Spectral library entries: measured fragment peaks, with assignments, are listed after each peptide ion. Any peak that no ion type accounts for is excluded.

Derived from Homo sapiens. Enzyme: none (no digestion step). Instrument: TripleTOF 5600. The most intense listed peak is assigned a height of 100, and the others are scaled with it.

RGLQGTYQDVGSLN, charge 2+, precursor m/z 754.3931
246.145	45	y2
390.190	31	y4
455.270	48	b4
559.782	33	b10(2+)
613.341	67	b6
776.395	35	b7
904.485	31	b8
1001.482	37	b9-18
1019.493	88	b9
1118.572	64	b10
1175.598	43	b11
1244.587	54	b12-18
1262.625	100	b12
1357.696	40	b13-18
Reliability: near certain, 99%

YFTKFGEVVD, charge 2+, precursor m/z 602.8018
136.075	49	Y immonium
233.116	37	y2
283.142	100	a2
286.138	19	GEV internal
311.135	49	b2
334.136	19	FGE internal
377.217	12	FTK internal
593.787	19	p-18(2+)
873.407	45	b7
876.436	14	y8-18
894.462	33	y8
954.471	36	b8-18
972.476	87	b8
1041.525	14	y9
1071.550	15	b9
Reliability: near certain, 99%